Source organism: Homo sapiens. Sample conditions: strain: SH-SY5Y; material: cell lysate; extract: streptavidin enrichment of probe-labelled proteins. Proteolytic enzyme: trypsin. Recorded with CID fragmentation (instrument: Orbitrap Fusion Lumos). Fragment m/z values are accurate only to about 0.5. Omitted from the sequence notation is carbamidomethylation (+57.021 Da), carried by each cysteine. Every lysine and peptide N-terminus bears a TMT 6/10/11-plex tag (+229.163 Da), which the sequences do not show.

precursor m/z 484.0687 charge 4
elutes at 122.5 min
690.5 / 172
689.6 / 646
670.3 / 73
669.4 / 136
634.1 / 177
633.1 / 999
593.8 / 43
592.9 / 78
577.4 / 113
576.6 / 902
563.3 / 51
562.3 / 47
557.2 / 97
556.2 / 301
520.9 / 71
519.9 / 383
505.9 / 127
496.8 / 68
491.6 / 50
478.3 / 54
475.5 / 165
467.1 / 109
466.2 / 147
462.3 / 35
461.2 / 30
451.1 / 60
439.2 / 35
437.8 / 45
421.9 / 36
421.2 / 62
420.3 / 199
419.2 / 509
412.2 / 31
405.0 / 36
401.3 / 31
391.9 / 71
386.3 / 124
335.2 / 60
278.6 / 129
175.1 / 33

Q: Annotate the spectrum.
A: 175.1 y1 | 419.2 y3 | 556.2 y4 | 278.6 y4^2 | 669.4 y5 | 335.2 y5^2 | 391.9 y6^2 | 386.3 b3^2 | 519.9 b6^2 | 576.6 b7^2 | 633.1 b8^2 | 689.6 b9^2 | 505.9 b10^3 | 401.3 y3-18 | 420.3 y3 13C | 557.2 y4 13C | 670.3 y5 13C

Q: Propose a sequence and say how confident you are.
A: AKLPLGLLLHPFR
Certainty: confident